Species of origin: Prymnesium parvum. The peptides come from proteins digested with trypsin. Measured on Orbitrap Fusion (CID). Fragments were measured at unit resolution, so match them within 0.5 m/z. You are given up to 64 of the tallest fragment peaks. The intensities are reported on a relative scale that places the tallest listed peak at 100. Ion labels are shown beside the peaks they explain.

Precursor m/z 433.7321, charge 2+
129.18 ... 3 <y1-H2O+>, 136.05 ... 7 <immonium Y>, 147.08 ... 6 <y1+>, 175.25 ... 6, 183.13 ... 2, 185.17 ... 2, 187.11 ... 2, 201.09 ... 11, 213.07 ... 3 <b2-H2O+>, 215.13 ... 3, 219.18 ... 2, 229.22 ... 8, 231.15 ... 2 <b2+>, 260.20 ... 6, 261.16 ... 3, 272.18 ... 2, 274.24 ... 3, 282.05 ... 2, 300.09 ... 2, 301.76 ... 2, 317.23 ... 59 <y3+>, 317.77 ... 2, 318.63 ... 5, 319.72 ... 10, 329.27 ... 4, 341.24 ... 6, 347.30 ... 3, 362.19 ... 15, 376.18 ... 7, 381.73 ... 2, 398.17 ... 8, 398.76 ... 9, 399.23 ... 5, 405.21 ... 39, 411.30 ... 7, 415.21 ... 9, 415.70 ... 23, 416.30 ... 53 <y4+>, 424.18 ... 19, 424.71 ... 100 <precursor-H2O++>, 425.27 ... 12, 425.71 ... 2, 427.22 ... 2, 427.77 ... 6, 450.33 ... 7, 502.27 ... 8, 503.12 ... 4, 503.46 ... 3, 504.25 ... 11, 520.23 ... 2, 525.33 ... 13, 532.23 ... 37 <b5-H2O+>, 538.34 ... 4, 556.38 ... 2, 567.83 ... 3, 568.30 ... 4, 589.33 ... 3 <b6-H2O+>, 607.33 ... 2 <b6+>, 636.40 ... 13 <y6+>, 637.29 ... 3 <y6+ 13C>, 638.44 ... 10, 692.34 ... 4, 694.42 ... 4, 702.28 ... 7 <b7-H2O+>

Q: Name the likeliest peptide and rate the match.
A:
1) ETGYVGLK: near certain

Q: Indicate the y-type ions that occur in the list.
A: y1, y3, y4 and y6.